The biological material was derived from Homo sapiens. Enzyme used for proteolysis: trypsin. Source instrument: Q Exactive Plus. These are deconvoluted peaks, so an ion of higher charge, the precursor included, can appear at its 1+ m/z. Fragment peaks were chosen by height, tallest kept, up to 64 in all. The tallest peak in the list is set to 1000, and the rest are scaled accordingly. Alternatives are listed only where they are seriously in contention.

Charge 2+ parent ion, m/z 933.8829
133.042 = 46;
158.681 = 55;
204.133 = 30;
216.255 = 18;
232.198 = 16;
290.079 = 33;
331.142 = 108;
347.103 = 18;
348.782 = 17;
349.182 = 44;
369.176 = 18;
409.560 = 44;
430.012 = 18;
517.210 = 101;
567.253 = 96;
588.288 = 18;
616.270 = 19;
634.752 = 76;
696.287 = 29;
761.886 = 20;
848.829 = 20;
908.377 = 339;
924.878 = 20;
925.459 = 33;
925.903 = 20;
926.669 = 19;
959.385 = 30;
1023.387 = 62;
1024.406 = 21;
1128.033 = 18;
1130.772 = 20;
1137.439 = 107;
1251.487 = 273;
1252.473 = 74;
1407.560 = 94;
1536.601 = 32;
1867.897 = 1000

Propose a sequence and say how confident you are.
  VAC[Carbamidomethyl]EGVNNDPDESMSSR, high, 99%

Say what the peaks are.
133.042 → C(cam) immonium
290.079 → C[Carbamidomethyl]E internal
331.142 → b3
347.103 → C[Carbamidomethyl]EG internal
349.182 → y3
517.210 → b5
567.253 → y5
616.270 → b6
696.287 → y6
848.829 → y15++
908.377 → y8
924.878 → precursor-H2O++
959.385 → b9
1023.387 → y9
1137.439 → y10
1251.487 → y11
1407.560 → y13
1536.601 → y14

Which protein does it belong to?
Transcription factor TFIIIB component B'' homolog (BDP1, A6H8Y1), residues 408 to 424.

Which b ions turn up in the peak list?
b3, b5, b6 and b9.